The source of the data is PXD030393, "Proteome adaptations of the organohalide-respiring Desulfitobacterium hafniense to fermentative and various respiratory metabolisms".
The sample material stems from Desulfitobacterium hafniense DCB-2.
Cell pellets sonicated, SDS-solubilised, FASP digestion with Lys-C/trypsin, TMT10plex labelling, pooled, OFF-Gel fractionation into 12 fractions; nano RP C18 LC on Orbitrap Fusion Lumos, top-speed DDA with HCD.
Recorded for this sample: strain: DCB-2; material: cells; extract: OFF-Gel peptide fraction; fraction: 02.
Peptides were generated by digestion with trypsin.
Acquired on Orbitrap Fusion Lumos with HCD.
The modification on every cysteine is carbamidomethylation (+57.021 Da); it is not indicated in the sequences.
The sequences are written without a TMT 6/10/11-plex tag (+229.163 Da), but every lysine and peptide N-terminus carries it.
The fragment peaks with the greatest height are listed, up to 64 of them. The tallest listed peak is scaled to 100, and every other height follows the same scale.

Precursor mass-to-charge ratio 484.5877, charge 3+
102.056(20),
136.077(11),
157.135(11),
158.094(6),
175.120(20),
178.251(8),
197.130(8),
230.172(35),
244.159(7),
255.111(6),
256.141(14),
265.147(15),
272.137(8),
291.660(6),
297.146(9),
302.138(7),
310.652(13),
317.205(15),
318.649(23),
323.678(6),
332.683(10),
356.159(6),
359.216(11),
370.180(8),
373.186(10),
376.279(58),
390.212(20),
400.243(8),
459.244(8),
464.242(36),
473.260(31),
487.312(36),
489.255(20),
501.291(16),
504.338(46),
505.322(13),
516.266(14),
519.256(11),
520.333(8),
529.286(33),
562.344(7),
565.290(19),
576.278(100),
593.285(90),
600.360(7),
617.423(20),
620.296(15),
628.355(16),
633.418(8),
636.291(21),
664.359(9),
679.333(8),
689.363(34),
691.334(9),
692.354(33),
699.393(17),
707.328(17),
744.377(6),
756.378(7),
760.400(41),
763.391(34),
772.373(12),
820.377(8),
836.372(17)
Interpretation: SM[Oxidation]EVAIGETNR
Estimated confidence: 0.99
PTMs: oxidation on M2 | Calculated monoisotopic mass: 1450.7289 Da | Mass error: +8.5 ppm | Intensity explained: 51% | Bond coverage: 9 of 10 | Source protein: UvrABC system protein B (uvrB, B8FYX8) | Protein's organism: Desulfitobacterium hafniense | Neutral mass: 1450.741 Da
Assigned peaks:
* 175.120 = y1+
* 390.212 = y3+
* 519.256 = y4+
* 576.278 = y5+
* 689.363 = y6+
* 760.400 = y7+
* 317.205 = b1+
* 464.242 = b2+
* 593.285 = b3+
* 692.354 = b4+
* 763.391 = b5+
* 158.094 = y1-NH3+
* 272.137 = y2-NH3+
* 373.186 = y3-NH3+
* 400.243 = b2-CH4SO+
* 529.286 = b3-CH4SO+
* 628.355 = b4-CH4SO+
* 699.393 = b5-CH4SO+
* 565.290 = a3+
* 664.359 = a4+
* 102.056 = immonium E
* 230.172 = cleaved tag